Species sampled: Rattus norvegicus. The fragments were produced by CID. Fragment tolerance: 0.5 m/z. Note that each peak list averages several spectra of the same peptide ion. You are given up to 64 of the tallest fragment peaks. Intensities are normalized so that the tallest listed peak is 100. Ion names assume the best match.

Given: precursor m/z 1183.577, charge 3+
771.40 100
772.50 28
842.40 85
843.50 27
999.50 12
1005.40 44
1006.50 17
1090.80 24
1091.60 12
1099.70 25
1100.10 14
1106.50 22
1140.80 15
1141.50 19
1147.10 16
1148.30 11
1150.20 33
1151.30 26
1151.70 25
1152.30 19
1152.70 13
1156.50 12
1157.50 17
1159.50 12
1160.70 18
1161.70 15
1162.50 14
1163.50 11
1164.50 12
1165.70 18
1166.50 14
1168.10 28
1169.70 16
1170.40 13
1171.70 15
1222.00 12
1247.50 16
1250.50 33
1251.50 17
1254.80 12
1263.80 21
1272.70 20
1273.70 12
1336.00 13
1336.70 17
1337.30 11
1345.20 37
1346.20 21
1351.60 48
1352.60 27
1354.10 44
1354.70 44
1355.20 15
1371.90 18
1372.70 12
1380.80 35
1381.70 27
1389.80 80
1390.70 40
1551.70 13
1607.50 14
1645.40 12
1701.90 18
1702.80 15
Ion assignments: 771.40 [y7], 772.50 [y7 M+1], 842.40 [y8], 843.50 [y8 M+1], 999.50 [b17++], 1005.40 [y9], 1006.50 [y9 M+1], 1099.70 [b19++], 1106.50 [y10], 1150.20 [b20++], 1151.70 [y21++], 1222.00 [b22++], 1247.50 [b11], 1250.50 [y12], 1251.50 [y12 M+1], 1272.70 [b23++], 1345.20 [b24-H2O++], 1351.60 [y13], 1352.60 [y13 M+1], 1354.10 [b24++], 1380.80 [b25-H2O++], 1389.80 [b25++], 1551.70 [y15], 1645.40 [b30++], 1701.90 [b31++]
Sequence: MFIIDKVDGDIC(cam)SLNEFSITGSTYAPEGEVLK - 0.90
Modifications: carbamidomethylation on C12; Molecular formula: C157H246N36O53S2; Theoretical neutral mass: 3547.7102 Da; Backbone bonds with an ion: 10 of 31; Protein match: Sarcoplasmic/endoplasmic reticulum calcium ATPase 1 (Atp2a1, Q64578); Protein positions: 366-397; Species: Rattus norvegicus